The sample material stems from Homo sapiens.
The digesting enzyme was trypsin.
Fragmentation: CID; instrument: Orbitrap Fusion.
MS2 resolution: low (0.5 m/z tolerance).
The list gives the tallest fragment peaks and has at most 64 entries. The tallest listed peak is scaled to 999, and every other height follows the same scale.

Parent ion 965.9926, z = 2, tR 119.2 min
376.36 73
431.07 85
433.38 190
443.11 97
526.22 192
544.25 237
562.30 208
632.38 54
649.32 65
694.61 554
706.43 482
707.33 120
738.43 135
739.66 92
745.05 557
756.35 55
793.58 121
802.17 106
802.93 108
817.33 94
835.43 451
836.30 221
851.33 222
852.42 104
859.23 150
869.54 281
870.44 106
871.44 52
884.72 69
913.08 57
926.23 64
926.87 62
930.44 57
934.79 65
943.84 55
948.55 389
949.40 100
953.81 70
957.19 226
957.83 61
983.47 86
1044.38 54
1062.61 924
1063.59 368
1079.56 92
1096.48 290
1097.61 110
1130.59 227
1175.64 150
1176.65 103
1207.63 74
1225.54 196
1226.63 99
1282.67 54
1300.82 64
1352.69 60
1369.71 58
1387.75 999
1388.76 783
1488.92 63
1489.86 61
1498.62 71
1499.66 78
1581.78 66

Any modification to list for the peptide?
Yes, as follows: a TMT 6/10/11-plex tag on K16.

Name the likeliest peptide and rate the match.
VDIDTPDINIEGSEGK[+229.1629]
ID confidence: 0.99

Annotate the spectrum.
1387.75 is y11+, 1062.61 is y8+, 1388.76 is y11+ iso1, 745.05 is y12++, 694.61 is y11++, 706.43 is y5+, 835.43 is y6+, 948.55 is y7+, 1063.59 is y8+ iso1, 1096.48 is b10+, 869.54 is b8+, 544.25 is b5+, 957.19 is precursor-H2O++, 851.33 is b8-H2O+, 836.30 is y6+ iso1, 562.30 is y3+, 1225.54 is b11+, 526.22 is b5-H2O+, 433.38 is y2+, 859.23 is y14++, 1175.64 is y9+, 738.43 is b7-H2O+, 793.58 is y13-H2O++, 707.33 is y5+ iso1, 1097.61 is b10+ iso1, 870.44 is b8+ iso1, 852.42 is b8-H2O+ iso1, 1176.65 is y9+ iso1, 949.40 is y7+ iso1, 1226.63 is b11+ iso1, 443.11 is b4+, 1079.56 is b10-NH3+, 983.47 is b9+, 1499.66 is b14+ iso1, 1207.63 is b11-H2O+, 376.36 is y1+, 1498.62 is b14+, 649.32 is y4+, 1488.92 is y12+, 1489.86 is y12+ iso1, 1352.69 is b13-NH3+, 930.44 is y7-H2O+, 756.35 is b7+, 632.38 is y4-NH3+, 1282.67 is b12+

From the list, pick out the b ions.
b4, b5, b7, b8, b9, b10, b11, b12 and b14.

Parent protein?
Neuroblast differentiation-associated protein AHNAK (AHNAK, Q09666), residues 3712 to 3727.